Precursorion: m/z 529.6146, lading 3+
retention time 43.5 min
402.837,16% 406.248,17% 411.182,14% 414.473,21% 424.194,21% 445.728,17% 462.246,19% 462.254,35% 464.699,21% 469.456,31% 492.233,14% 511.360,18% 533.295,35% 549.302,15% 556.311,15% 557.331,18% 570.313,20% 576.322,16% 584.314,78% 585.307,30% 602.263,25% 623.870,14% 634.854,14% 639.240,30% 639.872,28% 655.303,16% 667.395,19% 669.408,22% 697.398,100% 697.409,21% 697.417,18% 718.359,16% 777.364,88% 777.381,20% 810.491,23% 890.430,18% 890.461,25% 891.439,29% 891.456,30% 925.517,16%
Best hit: IRANELIDEAISDK
Confidence: strong, 90%
Modifications: none | Formula: C67H115N19O25 | Calculated monoisotopic mass: 1585.8312 Da | Mass error: -5.8 ppm | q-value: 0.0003 | Protein: B box-type domain-containing protein (NEF87_002238, A0ABY6HR17) | Order taken from the database: I1-E5, I11-K14
Interpreted peaks:
* 462.254 = y4
* 533.295 = y5 +A
* 777.364 = y7 +DE
* 890.461 = y8 +I
* 445.728 = y8^2+
* 584.314 = b5
* 697.398 = b6 +L
* 810.491 = b7 +I
* 925.517 = b8 +D
* 669.408 = a6

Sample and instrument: The sample was prepared from Candidatus Lokiarchaeum ossiferum. Sample conditions: material: formaldehyde-crosslinked cell lysate; treatment: anti-Lokiactin antibody pull-down; extract: immunoprecipitation, on-bead digest. Protease: trypsin. The mass spectrometer was timsTOF HT.